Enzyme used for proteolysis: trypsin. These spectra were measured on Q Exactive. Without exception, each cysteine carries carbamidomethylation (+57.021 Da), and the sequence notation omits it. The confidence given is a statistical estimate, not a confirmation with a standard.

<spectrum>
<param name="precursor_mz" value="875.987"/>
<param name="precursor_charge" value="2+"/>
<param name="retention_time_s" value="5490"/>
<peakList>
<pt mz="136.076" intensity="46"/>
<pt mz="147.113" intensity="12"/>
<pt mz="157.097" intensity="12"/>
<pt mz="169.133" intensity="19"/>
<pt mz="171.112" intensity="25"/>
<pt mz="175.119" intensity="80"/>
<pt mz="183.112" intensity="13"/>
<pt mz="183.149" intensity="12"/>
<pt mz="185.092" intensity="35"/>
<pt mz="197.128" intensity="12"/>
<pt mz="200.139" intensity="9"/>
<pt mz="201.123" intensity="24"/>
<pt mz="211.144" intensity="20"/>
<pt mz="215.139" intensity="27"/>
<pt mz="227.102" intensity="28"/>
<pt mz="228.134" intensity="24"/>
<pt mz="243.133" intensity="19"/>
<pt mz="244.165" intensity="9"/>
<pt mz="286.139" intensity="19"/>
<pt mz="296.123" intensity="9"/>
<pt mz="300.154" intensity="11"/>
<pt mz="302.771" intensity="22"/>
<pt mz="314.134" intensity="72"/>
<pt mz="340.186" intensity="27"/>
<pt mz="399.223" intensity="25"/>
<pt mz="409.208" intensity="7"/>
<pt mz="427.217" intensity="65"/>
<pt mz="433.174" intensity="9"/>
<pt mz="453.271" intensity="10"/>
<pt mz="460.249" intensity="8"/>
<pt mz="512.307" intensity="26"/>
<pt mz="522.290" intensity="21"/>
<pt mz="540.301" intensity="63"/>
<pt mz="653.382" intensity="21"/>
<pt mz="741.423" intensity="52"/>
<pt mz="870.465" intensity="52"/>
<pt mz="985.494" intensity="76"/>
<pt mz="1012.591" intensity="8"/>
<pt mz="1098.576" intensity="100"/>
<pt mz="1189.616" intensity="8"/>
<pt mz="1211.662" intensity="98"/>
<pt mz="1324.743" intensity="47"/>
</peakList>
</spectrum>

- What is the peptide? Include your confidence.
  SPELLILDEPLAGIDR, probability 99%

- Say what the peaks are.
  y10+ (1098.58) | y11+ (1211.66) | y1+ (175.12) | y9+ (985.49) | b3+ (314.13) | b4+ (427.22) | b5+ (540.30) | y8+ (870.47) | y7+ (741.42) | y12+ (1324.74) | b2+ (185.09) | internal PE (227.10) | internal PEL (340.19) | internal EL-CO (215.14) | a5+ (512.31) | a4+ (399.22) | internal GI (171.11) | b6+ (653.38) | b5-H2O+ (522.29) | internal PL (211.14) | internal EL (243.13) | a3+ (286.14) | internal PL-CO (183.15) | a2+ (157.10) | internal PELL (453.27) | b3-H2O+ (296.12) | y4+ (460.25) | b4-H2O+ (409.21)